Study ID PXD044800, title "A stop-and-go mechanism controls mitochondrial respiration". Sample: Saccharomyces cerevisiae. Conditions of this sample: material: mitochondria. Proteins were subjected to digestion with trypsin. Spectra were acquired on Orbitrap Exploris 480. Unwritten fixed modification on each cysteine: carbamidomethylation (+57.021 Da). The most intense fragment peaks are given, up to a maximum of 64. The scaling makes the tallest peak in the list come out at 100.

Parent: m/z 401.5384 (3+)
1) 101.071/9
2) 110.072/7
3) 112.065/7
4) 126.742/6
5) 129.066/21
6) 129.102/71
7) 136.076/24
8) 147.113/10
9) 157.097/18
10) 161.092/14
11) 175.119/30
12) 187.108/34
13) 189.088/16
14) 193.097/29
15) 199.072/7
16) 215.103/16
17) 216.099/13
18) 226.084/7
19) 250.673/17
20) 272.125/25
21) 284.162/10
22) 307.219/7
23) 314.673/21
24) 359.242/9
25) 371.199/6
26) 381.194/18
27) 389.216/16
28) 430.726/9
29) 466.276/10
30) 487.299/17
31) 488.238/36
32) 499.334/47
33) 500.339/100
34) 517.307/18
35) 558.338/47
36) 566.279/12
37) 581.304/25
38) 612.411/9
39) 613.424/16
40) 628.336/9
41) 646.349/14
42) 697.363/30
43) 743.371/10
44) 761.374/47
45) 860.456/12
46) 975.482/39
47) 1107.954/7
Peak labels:
101.071  a2
129.066  b2
129.102  y1-H2O
147.113  y1
187.108  y2-NH3
272.125  GVD internal
314.673  y6-H2O(2+)
381.194  y7(2+)
389.216  y4
430.726  y8(2+)
488.238  y9(2+)
517.307  y5
566.279  y11(2+)
628.336  y6-H2O
646.349  y6
743.371  y7-H2O
761.374  y7
860.456  y8
975.482  y9
Proposed sequence: AGVDVDEKGQGK
Posterior probability: 99%
Modifications: none
Molecular formula: C49H83N15O20
Precursor mass error: -0.4 ppm
Share of listed intensity explained: 44%
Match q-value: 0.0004
From protein: Mitochondrial import inner membrane translocase subunit TIM50 (TIM50, Q02776)
Organism: Saccharomyces cerevisiae
Measured neutral mass: 1201.593 Da